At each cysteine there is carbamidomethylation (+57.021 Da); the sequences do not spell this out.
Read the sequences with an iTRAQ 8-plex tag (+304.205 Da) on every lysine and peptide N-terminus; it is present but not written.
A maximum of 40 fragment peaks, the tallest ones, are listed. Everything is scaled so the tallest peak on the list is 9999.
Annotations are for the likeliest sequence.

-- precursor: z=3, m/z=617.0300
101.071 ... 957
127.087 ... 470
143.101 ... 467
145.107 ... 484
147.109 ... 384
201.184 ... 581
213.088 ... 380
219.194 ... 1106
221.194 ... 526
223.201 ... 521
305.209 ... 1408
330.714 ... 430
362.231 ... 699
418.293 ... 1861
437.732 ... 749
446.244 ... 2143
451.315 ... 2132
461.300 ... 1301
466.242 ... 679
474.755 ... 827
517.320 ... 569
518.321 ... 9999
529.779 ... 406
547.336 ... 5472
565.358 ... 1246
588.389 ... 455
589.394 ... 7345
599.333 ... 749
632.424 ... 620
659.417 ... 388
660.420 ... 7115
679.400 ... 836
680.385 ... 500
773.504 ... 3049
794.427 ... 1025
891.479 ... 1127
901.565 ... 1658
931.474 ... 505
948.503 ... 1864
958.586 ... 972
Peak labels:
- 451.315: y1 +K
- 565.358: y2 +N
- 680.385: y3 +N[+0.9840]
- 794.427: y4 +N
- 891.479: y5 +P
- 446.244: y5^2
- 948.503: y6 +G
- 474.755: y6^2
- 418.293: b1 +I
- 547.336: b2 +E
- 660.420: b3 +L
- 773.504: b4 +L
- 901.565: b5 +Q
- 958.586: b6 +G
- 437.732: y5-17^2
- 931.474: y6-17
- 466.242: y6-17^2
- 632.424: a3
- 101.071: immonium Q
- 305.209: whole tag
Candidate sequences:
  IELLQGPNN[+0.9840]NK (about even, 55%)
  IELLQGPN[+0.9840]NNK (about even, 45%)
Neutral mass: 1848.068 Da

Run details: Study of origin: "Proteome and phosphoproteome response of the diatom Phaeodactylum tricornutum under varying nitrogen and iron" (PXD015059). Derived from Phaeodactylum tricornutum. Recorded for this sample: material: cells. Protease used: trypsin. Instrument used: LTQ Orbitrap Velos.